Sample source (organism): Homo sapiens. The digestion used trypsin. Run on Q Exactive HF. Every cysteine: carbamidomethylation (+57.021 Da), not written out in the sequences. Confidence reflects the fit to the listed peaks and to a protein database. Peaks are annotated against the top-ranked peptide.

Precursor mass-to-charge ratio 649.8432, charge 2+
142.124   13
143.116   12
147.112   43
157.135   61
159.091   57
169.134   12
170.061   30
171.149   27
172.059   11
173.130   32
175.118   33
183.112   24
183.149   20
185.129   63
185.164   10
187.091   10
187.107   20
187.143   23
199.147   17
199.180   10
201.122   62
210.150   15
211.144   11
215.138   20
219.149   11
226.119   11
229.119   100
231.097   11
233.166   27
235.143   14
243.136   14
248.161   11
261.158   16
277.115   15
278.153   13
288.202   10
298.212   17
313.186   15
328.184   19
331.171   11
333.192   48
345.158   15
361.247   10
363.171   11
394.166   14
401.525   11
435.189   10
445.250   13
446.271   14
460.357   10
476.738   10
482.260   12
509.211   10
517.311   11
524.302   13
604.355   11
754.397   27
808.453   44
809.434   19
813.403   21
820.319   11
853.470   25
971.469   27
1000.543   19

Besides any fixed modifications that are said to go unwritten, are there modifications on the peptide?
None to report.

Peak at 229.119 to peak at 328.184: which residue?
Here the gap is 99.065, a match for valine (V) with its residue mass of 99.068.

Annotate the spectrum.
147.112 → y1
333.192 → y2
446.271 → y3
517.311 → y4
604.355 → y5
229.119 → b2
328.184 → b3
201.122 → a2
435.189 → internal DVYG
159.091 → imm W

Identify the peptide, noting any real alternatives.
1) IDVYGFSALWK (99%)